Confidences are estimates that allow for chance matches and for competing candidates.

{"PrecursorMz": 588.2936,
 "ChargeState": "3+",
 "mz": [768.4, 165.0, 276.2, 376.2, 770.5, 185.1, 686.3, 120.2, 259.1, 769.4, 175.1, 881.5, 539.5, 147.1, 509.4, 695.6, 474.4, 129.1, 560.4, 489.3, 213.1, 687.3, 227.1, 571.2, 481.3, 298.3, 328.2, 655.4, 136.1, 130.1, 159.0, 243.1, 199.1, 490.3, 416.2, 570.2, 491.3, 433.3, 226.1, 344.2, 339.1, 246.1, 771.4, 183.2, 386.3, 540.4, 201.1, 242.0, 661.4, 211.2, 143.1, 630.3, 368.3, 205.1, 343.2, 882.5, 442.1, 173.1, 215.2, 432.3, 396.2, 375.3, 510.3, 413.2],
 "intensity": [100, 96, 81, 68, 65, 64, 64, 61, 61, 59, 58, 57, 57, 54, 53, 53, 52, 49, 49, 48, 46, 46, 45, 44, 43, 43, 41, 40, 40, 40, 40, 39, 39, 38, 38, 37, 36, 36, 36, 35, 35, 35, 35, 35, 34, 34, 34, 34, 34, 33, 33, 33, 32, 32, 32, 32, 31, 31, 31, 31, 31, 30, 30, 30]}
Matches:
#1 FQLSNGHLLS[+79.9663]PLGSGR [99%]
Modified residues: phosphorylation on S10 | Formula: C74H120N23O25P | Calculated mass: 1761.8563 Da | Share of listed intensity explained: 13% | Protein's organism: Mus musculus | Order taken from the database: F1-Q2, L3-P11, G13-G15
Explained peaks: 120.2 [Imm-F]; 175.1 [y1]; 276.2 [b2]; 376.2 [y4]; 489.3 [y5]; 655.4 [y7-H3PO4]

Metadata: Derived from Mus musculus. The peptides were measured on Orbitrap Fusion Lumos. Fragment m/z values are accurate only to about 0.5.